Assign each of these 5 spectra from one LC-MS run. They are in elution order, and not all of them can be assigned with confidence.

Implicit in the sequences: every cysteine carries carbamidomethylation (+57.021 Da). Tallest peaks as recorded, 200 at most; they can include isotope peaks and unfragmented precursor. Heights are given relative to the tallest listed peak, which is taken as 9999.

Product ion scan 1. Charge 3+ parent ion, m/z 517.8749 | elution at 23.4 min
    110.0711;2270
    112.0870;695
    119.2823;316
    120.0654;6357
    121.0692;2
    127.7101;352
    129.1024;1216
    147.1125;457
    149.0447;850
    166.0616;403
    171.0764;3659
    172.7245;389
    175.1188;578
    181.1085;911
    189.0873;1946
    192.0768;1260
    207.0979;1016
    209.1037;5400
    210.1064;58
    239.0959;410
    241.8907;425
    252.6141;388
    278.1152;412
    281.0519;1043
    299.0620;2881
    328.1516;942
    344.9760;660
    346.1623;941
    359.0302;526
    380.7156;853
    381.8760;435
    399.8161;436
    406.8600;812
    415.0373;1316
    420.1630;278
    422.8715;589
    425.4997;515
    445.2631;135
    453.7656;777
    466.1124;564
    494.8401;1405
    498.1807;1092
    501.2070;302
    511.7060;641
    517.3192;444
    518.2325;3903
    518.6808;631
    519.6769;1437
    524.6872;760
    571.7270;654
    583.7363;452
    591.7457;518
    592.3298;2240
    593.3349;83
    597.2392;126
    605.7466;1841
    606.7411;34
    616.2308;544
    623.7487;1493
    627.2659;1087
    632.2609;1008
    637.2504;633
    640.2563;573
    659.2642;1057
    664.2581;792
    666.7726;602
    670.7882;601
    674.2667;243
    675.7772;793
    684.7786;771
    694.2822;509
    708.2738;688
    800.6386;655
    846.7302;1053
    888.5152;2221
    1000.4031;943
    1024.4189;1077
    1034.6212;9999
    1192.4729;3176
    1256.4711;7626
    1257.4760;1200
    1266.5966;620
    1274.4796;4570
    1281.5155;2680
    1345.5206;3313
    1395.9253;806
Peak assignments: -
Putative IDs: unknown

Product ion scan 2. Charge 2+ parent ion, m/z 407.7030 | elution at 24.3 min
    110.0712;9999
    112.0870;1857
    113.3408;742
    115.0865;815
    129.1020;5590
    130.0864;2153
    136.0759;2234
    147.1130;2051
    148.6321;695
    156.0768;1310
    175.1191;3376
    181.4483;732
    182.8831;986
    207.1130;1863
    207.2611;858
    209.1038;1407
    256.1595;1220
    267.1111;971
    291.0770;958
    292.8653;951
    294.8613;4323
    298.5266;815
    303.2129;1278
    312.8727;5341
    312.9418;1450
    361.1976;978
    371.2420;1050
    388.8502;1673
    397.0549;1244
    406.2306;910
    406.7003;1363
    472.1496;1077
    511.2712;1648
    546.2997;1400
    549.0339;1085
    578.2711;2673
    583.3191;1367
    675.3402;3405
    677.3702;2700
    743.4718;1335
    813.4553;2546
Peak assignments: -
Putative IDs: none found

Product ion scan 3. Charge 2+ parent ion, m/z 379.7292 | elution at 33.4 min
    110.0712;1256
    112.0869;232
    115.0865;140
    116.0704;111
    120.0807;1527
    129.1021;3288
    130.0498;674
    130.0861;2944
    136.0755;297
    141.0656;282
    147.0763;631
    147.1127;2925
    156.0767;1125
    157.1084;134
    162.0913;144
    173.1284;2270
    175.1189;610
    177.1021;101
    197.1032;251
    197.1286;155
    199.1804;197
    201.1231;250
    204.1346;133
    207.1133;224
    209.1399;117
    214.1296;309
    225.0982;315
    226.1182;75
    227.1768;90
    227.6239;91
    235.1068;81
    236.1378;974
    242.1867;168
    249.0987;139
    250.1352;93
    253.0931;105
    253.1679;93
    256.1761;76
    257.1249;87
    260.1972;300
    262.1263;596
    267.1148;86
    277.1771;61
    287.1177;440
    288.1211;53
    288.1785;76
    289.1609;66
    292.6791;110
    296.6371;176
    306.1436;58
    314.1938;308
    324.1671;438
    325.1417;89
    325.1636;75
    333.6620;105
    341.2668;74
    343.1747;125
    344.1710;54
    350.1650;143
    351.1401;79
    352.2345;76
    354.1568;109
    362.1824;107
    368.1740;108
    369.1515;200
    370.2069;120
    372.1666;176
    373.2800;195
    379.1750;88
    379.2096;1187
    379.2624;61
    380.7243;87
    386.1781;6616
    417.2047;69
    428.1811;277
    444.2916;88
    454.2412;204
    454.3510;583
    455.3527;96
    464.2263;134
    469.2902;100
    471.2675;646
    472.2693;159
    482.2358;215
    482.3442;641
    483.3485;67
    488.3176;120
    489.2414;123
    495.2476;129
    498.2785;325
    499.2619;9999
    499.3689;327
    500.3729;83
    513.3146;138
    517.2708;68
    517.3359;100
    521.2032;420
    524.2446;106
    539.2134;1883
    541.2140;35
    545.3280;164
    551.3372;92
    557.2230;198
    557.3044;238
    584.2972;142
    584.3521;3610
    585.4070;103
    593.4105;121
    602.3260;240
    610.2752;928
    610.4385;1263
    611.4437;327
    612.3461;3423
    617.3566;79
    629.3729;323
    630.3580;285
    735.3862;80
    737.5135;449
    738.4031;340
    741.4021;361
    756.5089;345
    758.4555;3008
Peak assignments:
ion	m/z
y1 +K	147.1127
y2 +I	260.1972
y3 +L	373.2800
y5 +GD	545.3280
b2 +GR	214.1296
b4 +GD	386.1781
b5 +L	499.2619
b5²⁺	250.1352
b6 +I	612.3461
y1-H2O	129.1021
y1-NH3	130.0861
y2-H2O	242.1867
b2-NH3	197.1032
b4-NH3	369.1515
b5-NH3	482.2358
a5	471.2675
a6	584.3521
precursor	758.4555
internal LI-CO	199.1804
internal LI	227.1768
imm(R-NH3)	112.0869
a5 M+1	472.2693
Putative IDs:
1. GRGDLIK [0.85]
Modified residues: none | Bond coverage: 4 of 6

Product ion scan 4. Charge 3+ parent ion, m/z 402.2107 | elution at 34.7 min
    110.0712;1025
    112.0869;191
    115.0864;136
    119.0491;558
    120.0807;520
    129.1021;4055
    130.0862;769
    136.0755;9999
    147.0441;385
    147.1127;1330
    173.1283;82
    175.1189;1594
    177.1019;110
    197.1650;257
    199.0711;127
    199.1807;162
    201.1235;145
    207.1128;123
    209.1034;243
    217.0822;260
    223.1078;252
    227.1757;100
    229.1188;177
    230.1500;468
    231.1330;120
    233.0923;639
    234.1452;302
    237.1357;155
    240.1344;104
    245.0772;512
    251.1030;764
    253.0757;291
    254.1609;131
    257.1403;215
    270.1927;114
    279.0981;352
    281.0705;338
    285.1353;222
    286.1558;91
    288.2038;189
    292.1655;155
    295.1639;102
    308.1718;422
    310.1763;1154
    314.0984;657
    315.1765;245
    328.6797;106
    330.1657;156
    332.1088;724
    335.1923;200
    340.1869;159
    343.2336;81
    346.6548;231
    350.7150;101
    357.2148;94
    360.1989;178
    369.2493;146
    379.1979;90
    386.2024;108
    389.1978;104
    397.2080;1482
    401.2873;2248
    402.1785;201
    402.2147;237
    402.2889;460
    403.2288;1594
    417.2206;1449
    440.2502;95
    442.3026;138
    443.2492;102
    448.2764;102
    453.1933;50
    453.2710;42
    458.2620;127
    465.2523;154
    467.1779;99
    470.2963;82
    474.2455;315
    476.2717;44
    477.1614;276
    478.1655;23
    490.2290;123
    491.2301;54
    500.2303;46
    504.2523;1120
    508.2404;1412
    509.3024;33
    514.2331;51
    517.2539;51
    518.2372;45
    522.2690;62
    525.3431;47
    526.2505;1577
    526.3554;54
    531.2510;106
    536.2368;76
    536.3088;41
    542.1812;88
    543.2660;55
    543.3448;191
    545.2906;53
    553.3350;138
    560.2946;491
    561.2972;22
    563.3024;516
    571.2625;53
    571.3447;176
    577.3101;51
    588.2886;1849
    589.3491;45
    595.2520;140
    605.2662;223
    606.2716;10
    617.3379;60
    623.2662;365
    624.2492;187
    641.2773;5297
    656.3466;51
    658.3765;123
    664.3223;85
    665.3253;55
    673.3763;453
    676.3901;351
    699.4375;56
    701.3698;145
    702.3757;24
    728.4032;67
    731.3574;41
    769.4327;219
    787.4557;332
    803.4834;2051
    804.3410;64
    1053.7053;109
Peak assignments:
ion	m/z
y1 +R	175.1189
y3 +GQ	360.1989
y5 +SG	504.2523
y6 +L	617.3379
b2 +RP	254.1609
b3 +Y	417.2206
b4 +G	474.2455
b5 +N	588.2886
b6 +L	701.3698
b2-NH3	237.1357
b5-NH3	571.2625
a5	560.2946
a6	673.3763
imm(R-NH3)	112.0869
imm(Y)	136.0755
a5 M+1	561.2972
b6 M+1	702.3757
Putative IDs:
1. RPYGNLSGGQR [0.80]

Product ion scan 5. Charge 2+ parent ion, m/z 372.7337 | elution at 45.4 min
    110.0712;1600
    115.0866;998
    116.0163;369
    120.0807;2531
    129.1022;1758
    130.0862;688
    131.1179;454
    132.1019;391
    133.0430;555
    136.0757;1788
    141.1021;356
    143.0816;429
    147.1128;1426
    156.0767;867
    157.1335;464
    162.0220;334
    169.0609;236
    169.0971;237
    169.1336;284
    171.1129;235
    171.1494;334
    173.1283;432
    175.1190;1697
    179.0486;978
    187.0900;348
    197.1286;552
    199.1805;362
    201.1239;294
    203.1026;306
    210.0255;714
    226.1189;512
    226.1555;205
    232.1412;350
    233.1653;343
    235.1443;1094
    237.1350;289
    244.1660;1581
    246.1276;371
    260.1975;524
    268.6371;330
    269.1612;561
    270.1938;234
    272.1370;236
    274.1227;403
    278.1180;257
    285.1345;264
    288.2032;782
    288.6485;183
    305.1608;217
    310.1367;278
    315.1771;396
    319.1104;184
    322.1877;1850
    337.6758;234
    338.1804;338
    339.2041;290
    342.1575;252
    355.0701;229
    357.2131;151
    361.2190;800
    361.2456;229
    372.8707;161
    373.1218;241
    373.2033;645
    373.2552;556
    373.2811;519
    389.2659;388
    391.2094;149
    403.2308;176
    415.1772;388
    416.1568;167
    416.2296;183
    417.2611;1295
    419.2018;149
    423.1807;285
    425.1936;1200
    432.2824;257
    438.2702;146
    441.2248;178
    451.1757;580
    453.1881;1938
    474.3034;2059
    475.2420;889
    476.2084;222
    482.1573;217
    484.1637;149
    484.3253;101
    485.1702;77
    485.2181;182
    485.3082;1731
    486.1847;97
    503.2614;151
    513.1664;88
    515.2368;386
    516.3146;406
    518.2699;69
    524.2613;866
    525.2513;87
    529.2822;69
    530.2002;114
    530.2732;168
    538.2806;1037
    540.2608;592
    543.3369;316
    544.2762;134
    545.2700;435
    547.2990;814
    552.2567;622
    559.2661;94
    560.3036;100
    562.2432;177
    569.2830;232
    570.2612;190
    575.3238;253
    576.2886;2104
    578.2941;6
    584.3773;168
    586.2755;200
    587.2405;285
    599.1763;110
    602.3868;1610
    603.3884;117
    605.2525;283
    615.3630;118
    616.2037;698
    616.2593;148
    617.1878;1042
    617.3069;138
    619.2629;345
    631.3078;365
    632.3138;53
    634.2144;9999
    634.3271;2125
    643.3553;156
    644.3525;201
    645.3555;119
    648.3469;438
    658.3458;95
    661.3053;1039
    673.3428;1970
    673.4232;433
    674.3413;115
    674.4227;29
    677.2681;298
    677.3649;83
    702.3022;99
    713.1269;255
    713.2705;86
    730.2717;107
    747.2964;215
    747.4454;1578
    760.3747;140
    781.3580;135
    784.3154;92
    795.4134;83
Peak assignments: -
Putative IDs: not identified
Several fragments fit a peptide of similar m/z: RLFPEEDGR [z=3] - y1 175.1190, y2 232.1412, b2 270.1938, b3 417.2611, y4 476.2084, y5 605.2525, b5 643.3553, y6 702.3022

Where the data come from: The sample was digested using trypsin. These spectra were measured on Orbitrap Exploris 480.